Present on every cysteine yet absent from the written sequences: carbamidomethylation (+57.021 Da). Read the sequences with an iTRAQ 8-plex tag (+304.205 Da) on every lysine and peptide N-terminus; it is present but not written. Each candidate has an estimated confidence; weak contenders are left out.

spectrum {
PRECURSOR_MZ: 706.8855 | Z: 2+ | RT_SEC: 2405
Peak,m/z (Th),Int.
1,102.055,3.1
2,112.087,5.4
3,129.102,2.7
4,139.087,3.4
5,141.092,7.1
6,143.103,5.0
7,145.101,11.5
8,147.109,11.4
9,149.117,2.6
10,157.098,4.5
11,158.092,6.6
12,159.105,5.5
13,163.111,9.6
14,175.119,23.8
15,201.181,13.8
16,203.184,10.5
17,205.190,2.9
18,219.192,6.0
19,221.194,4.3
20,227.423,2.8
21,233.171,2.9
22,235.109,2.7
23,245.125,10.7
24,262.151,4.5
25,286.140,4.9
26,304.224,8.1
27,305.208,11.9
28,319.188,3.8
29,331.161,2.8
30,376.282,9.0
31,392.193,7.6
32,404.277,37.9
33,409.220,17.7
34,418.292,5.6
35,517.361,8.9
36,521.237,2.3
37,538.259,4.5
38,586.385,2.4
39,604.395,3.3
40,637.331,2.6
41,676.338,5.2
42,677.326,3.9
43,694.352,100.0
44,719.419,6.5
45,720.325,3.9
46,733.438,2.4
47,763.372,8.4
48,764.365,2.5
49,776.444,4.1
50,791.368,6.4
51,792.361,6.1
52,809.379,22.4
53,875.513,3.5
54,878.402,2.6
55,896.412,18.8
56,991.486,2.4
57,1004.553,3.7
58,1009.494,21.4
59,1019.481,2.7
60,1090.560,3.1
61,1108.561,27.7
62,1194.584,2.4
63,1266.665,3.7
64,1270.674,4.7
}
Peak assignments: {"y1": 175.12, "y2": 262.15, "y3": 409.22, "y4": 538.26, "y5": 637.33, "y6": 694.35, "y7": 809.38, "y8": 896.41, "y9": 1009.49, "b1": 404.28, "b2": 517.36, "b3": 604.40, "b4": 719.42, "b5": 776.44, "b6": 875.51, "b7": 1004.55, "y1-NH3": 158.09, "y2-NH3": 245.13, "y3-NH3": 392.19, "y4-NH3": 521.24, "y6-H2O": 676.34, "y6-NH3": 677.33, "y7-H2O": 791.37, "y7-NH3": 792.36, "y8-H2O": 878.40, "y9-H2O": 991.49, "b3-H2O": 586.39, "a1": 376.28, "internal GV-CO": 129.10, "internal GV": 157.10, "internal FS": 235.11, "internal GVE": 286.14, "Imm-E": 102.06, "Imm-R-NH3": 112.09}
Sequence: VLSN[+0.9840]GVEFSR (prob. 0.99)
Explained intensity: 66%; Cleavages seen: 9 of 9; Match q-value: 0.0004; Precursor neutral mass: 1411.756 Da; Order not shown by the fragments: none

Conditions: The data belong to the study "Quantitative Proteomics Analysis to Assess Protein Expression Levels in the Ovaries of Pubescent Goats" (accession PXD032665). The sample analysed here came from Capra hircus. The sample: strain: Anhui white goat; material: ovary; itraq mix: prepubertal and pubertal ovaries. Digestion was done with trypsin. The mass spectrometer was Q Exactive HF.